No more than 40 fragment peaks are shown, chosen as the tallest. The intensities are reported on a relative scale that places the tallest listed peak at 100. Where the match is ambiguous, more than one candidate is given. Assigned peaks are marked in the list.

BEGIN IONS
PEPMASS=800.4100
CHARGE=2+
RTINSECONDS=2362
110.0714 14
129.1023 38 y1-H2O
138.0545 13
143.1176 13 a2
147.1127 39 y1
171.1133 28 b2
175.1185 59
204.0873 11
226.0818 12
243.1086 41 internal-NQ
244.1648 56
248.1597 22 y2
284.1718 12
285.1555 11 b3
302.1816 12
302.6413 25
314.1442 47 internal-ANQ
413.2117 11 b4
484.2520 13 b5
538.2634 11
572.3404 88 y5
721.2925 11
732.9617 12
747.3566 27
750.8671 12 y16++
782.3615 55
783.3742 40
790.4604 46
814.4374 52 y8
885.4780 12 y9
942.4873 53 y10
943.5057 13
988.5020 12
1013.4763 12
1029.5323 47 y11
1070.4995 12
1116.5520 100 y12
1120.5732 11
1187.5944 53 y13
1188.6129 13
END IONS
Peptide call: VANQASSGAGGQPNITK 99%
Mass error: +2.6 ppm; Bond coverage: 12 of 16; Source protein: TOX high mobility group box family member 4 (TOX4, O94842); Species: Homo sapiens; Precursor neutral mass: 1598.805 Da; Stretches of unproven order: G10-Q12, P13-I15

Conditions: The sample derives from Homo sapiens. Sample details: strain: OVISE; material: cultured cells; genotype: ARID1A mutant with tet-inducible wild-type ARID1A; treatment: vehicle (DMSO); time: 96 h; medium: RPMI 1640 with 10% fetal calf serum. Peptide fragmentation: HCD.